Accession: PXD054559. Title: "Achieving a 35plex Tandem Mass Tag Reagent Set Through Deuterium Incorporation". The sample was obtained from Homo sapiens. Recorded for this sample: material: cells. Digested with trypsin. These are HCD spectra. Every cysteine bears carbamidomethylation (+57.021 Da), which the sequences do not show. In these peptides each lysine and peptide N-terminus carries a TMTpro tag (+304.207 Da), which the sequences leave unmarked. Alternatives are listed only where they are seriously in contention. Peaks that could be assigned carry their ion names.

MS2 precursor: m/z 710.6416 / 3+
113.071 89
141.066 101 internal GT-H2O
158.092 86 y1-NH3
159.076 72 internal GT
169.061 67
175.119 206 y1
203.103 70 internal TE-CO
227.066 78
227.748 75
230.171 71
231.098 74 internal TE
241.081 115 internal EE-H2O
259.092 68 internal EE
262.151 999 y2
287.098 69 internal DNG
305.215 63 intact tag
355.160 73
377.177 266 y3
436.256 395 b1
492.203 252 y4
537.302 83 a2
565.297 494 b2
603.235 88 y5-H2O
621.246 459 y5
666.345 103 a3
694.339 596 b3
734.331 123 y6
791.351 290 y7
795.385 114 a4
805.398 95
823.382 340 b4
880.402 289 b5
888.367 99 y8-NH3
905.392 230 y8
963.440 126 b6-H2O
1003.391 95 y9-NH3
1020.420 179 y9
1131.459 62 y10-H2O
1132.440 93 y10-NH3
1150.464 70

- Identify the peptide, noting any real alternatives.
    MEEEGTEDNGLEDDSR, 99%